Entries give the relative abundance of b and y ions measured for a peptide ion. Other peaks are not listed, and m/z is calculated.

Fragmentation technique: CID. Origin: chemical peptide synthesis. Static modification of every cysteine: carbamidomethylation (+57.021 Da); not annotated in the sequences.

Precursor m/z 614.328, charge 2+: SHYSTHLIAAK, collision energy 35
'218.150': 3.2 y2
'225.098': 33.9 b2
'258.181': 2.1 y5++
'289.187': 8.4 y3
'326.711': 1.4 y6++
'357.154': 1.9 b6++
'377.235': 0.6 y7++
'388.162': 25.9 b3
'402.271': 7.3 y4
'413.696': 7.3 b7++
'420.751': 1.3 y8++
'470.238': 4.7 b8++
'475.194': 4.6 b4
'502.282': 12.7 y9++
'505.756': 12.7 b9++
'515.355': 5.1 y5
'541.275': 25.8 b10++
'570.812': 23.6 y10++
'576.241': 16.2 b5
'652.414': 14.7 y6
'713.300': 7.9 b6
'753.462': 11.3 y7
'826.384': 8.8 b7
'840.494': 52.5 y8
'939.468': 16.5 b8
'1003.557': 100.0 y9
'1010.505': 11.7 b9
'1081.542': 9.8 b10
'1140.616': 0.1 y10

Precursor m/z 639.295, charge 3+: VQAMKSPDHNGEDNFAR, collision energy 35
'197.116': 0.2 y3++
'228.134': 9.4 b2
'246.156': 0.5 y2
'254.137': 0.1 y4++
'299.171': 7.6 b3
'323.173': 0.1 b6++
'376.172': 0.6 y6++
'393.224': 0.7 y3
'429.213': 1.3 b8++
'430.212': 2.6 b4
'461.704': 1.7 y8++
'497.742': 5.2 b9++
'507.267': 8.8 y4
'530.234': 12.8 y9++
'554.764': 11.2 b10++
'558.307': 5.8 b5
'583.275': 2.5 b11++
'622.294': 15.4 y5
'645.339': 1.2 b6
'679.790': 10.5 y12++
'705.309': 5.2 b13++
'743.837': 10.1 y13++
'751.337': 2.6 y6
'762.331': 1.3 b14++
'808.358': 12.8 y7
'809.357': 20.9 y14++
'844.876': 100.0 y15++
'857.419': 5.1 b8
'871.384': 3.0 b16++
'908.905': 2.8 y16++
'922.401': 8.8 y8
'994.477': 1.6 b9
'1059.460': 3.3 y9
'1108.520': 0.4 b10
'1165.542': 0.4 b11
'1174.487': 0.3 y10
'1271.540': 1.4 y11
'1358.572': 0.6 y12

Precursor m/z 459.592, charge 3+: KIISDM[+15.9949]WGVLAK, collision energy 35
'147.113': 9.5 y1
'166.121': 1.1 y3++
'178.139': 0.2 b3++
'218.150': 9.7 y2
'242.186': 6.4 b2
'244.166': 4.9 y5++
'279.168': 1.0 b5++
'331.234': 29.4 y3
'337.205': 29.8 y6++
'352.686': 52.5 b6++
'355.270': 36.1 b3
'410.723': 27.6 y7++
'430.302': 22.6 y4
'445.726': 69.1 b7++
'468.236': 3.6 y8++
'474.236': 7.1 b8++
'487.324': 100.0 y5
'511.752': 47.9 y9++
'523.771': 15.2 b9++
'557.329': 20.6 b5
'568.294': 15.7 y10++
'615.831': 17.2 b11++
'624.836': 3.6 y11++
'673.403': 61.6 y6
'704.365': 28.0 b6
'820.439': 3.3 y7
'890.444': 1.6 b7
'947.466': 1.4 b8
'1022.498': 0.3 y9

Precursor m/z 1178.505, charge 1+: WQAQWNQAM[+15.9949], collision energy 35
'365.149': 2.9 y3
'386.182': 4.8 b3
'479.192': 14.7 y4
'514.241': 9.7 b4
'665.271': 51.2 y5
'700.320': 31.5 b5
'793.330': 23.1 y6
'814.363': 39.8 b6
'864.367': 70.8 y7
'942.422': 61.2 b7
'992.425': 2.0 y8
'1013.459': 100.0 b8

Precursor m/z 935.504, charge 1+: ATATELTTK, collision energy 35
'345.177': 6.8 b4
'349.208': 59.5 y3
'462.292': 100.0 y4
'474.219': 23.4 b5
'587.304': 38.4 b6
'591.335': 42.2 y5
'688.351': 30.3 b7
'692.383': 57.4 y6
'763.420': 50.8 y7
'789.399': 20.1 b8
'864.467': 6.6 y8

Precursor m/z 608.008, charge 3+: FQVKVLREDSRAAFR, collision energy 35
'175.119': 1.0 y1
'197.116': 0.2 y3++
'252.152': 0.1 b4++
'276.134': 3.6 b2
'310.685': 0.8 y5++
'322.187': 1.4 y2
'354.201': 100.0 y6++
'358.229': 2.2 b6++
'375.203': 1.1 b3
'393.224': 2.2 y3
'411.714': 4.5 y7++
'436.279': 0.3 b7++
'464.262': 10.1 y4
'476.236': 0.6 y8++
'500.801': 2.4 b8++
'503.298': 0.2 b4
'554.286': 0.8 y9++
'558.314': 2.4 b9++
'601.830': 2.6 b10++
'602.366': 2.6 b5
'610.828': 0.1 y10++
'620.363': 0.3 y5
'660.363': 2.5 y11++
'679.881': 2.5 b11++
'707.395': 1.9 y6
'715.450': 4.8 b6
'724.410': 4.3 y12++
'750.918': 1.0 b13++
'773.944': 6.7 y13++
'822.422': 0.7 y7
'824.452': 6.0 b14++
'837.974': 0.3 y14++
'871.551': 0.4 b7
'951.464': 0.2 y8
'1000.594': 5.5 b8
'1115.621': 45.4 b9
'1220.649': 0.1 y10

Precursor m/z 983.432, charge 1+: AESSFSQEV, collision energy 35
'288.119': 2.1 b3
'375.151': 6.5 b4
'375.187': 6.5 y3
'462.219': 12.6 y4
'522.219': 9.1 b5
'609.251': 16.3 b6
'609.288': 16.3 y5
'696.320': 9.1 y6
'737.310': 37.3 b7
'783.352': 24.6 y7
'866.353': 100.0 b8
'912.395': 2.0 y8

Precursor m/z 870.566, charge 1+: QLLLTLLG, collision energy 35
'302.207': 0.3 y3
'355.234': 1.6 b3
'403.255': 0.3 y4
'468.318': 2.8 b4
'516.339': 2.1 y5
'569.366': 6.6 b5
'629.423': 1.5 y6
'682.450': 43.2 b6
'742.507': 1.1 y7
'795.534': 100.0 b7